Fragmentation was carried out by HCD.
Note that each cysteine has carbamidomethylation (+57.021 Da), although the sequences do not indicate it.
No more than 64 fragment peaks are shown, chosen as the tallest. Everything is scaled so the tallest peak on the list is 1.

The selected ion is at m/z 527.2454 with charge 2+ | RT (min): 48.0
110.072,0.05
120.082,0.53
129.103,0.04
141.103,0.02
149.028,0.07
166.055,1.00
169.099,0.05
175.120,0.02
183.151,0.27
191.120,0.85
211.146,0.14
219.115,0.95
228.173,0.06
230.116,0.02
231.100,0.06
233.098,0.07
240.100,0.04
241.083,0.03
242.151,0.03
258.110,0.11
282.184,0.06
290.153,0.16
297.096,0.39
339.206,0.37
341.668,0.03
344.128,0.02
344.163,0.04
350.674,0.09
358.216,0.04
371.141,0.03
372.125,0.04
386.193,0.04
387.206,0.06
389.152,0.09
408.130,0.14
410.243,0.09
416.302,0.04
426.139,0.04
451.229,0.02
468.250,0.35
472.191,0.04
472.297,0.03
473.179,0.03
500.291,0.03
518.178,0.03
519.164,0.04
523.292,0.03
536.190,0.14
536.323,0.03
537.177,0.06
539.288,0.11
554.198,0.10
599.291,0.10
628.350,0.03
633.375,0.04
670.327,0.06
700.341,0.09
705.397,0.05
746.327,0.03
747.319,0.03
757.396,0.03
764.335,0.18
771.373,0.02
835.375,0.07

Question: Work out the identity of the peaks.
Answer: 166.06 [y1+]; 297.10 [y2+]; 426.14 [y3+]; 554.20 [y4+]; 764.34 [y6+]; 835.38 [y7+]; 219.12 [b2+]; 290.15 [b3+]; 387.21 [b4+]; 500.29 [b5+]; 628.35 [b6+]; 757.40 [b7+]; 233.10 [y2-CH4SO+]; 408.13 [y3-H2O+]; 536.19 [y4-H2O+]; 537.18 [y4-NH3+]; 700.34 [y6-CH4SO+]; 746.33 [y6-H2O+]; 771.37 [y7-CH4SO+]; 191.12 [a2+]; 472.30 [a5+]; 141.10 [AP-CO internal]; 169.10 [AP internal]; 183.15 [PI-CO internal]; 211.15 [PI internal]; 230.12 [QE-CO internal]; 240.10 [QE-H2O internal]; 242.15 [IQ internal]; 258.11 [QE internal]; 282.18 [API internal]; 339.21 [PIQ internal]; 371.14 [QEM-H2O internal]; 389.15 [QEM internal]; 410.24 [APIQ internal]; 468.25 [PIQE internal]; 599.29 [PIQEM internal]; 120.08 [Imm-F]

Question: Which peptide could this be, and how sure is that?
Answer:
- AFAPIQEMM[Oxidation]: 0.99

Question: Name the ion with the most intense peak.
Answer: Ion y1+ is the peak at m/z 166.055: the last residue (M), charge 1+.

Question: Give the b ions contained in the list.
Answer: b2, b3, b4, b5, b6 and b7.